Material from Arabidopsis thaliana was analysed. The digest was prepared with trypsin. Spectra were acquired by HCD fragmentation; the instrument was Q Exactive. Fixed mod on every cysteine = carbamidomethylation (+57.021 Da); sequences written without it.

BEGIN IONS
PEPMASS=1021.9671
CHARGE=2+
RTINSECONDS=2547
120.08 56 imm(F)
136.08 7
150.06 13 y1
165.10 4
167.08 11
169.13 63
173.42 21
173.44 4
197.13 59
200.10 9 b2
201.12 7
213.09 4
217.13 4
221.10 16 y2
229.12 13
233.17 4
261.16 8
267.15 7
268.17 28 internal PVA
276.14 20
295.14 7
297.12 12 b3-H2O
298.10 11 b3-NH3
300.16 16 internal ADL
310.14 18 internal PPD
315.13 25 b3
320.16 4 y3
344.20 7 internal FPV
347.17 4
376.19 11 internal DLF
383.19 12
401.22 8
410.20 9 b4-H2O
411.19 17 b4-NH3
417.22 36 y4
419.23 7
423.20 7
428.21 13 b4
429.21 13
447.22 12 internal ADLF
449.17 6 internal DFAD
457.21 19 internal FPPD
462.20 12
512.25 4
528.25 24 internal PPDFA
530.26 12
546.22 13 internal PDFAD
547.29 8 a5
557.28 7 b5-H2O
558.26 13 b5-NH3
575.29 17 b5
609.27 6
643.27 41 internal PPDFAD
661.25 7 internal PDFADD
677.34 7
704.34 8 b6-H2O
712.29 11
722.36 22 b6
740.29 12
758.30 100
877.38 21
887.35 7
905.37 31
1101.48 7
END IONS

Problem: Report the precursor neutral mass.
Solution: 2041.920 Da, obtained as 2 × (m/z − 1.00728).

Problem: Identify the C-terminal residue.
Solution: M = methionine.

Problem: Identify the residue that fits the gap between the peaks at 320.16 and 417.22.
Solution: Delta = 97.06; match: proline (P) (residue mass 97.05).

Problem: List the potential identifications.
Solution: QADLFFPPDFADDFPVAM 99%